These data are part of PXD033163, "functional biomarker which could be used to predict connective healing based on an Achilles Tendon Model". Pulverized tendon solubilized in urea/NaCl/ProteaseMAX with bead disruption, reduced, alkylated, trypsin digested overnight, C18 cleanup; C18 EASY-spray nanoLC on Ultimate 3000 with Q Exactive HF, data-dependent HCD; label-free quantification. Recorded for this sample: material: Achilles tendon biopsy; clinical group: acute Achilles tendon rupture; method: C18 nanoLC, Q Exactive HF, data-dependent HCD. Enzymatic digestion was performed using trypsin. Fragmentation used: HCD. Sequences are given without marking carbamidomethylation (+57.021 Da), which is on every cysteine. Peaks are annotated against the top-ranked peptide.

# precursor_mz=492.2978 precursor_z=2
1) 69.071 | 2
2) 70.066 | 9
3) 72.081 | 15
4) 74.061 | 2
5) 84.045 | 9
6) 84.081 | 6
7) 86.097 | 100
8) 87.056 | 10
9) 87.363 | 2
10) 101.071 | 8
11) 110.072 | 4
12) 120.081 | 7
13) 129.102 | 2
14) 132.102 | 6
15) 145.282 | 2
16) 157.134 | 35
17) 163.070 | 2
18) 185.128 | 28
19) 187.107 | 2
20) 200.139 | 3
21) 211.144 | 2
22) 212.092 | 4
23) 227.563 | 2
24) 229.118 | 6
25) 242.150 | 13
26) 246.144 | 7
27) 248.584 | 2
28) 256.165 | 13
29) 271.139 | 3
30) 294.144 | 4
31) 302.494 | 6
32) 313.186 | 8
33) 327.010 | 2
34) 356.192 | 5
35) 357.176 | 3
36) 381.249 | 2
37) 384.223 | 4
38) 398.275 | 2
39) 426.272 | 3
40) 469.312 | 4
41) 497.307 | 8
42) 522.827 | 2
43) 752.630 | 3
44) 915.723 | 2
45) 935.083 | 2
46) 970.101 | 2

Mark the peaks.
132.102	y1+
246.144	y2+
185.128	b2+
256.165	b3+
426.272	b5+
497.307	b6+
229.118	y2-NH3+
356.192	y3-H2O+
357.176	y3-NH3+
157.134	a2+
398.275	a5+
469.312	a6+
242.150	int LQ
313.186	int ALQ
84.045	imm(Q-NH3)
86.097	imm(L/I)
87.056	imm(N)
101.071	imm(Q)

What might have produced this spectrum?
ALALGALQNI (0.99)

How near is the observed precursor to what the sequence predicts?
With a calculated m/z of 492.2978, the error comes to -0.1 ppm.

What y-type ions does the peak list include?
y1 and y2.

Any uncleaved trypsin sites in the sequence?
Missed sites: 0.

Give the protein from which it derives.
Collagen alpha-1(XII) chain (COL12A1, Q99715), residues 2385 to 2394.